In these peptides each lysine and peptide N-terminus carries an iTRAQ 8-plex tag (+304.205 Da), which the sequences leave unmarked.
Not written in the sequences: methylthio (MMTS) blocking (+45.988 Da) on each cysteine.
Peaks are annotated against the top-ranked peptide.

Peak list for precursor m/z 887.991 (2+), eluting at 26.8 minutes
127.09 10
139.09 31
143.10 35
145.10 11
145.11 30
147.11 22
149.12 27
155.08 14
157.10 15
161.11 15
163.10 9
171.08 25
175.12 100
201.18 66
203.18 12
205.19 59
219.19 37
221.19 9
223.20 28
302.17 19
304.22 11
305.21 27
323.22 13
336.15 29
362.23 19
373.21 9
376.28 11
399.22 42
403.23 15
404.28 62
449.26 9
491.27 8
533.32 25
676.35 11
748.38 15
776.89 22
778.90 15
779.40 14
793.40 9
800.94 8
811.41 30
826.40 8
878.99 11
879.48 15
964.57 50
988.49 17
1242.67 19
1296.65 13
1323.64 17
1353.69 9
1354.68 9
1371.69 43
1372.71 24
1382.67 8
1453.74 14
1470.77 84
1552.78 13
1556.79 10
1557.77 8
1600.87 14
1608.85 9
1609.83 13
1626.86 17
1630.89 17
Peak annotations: 175.12 [y1], 376.28 [a1], 403.23 [y3], 404.28 [b1], 533.32 [b2], 793.40 [b4-H2O], 800.94 [b8(2+)], 811.41 [b4], 878.99 [precursor-H2O(2+)], 879.48 [precursor-NH3(2+)], 964.57 [y5], 1242.67 [y7], 1353.69 [y8-H2O], 1354.68 [y8-NH3], 1371.69 [y8], 1600.87 [b8]
Peptide call: VEYDKELDR - firm
PTMs: only the fixed ones; Molecular formula: C64[13C]14H127N19[15N]2O25; Calculated monoisotopic mass: 1773.9722 Da; Matched intensity: 30%; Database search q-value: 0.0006; From protein: Snake venom 5'-nucleotidase (Nt5e, A0A0V1JN66); Position in protein: 285-293; Organism: Trichinella pseudospiralis

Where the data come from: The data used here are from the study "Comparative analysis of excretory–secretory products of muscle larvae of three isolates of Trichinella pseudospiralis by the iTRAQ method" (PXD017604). In terms of species, the sample is from Trichinella pseudospiralis. Conditions of this sample: material: excretory-secretory products of muscle larvae; time: muscle larva stage; isolates mixed: USA, Australia, Russia (2 channels each). Digested with trypsin. Acquisition was done on Q Exactive.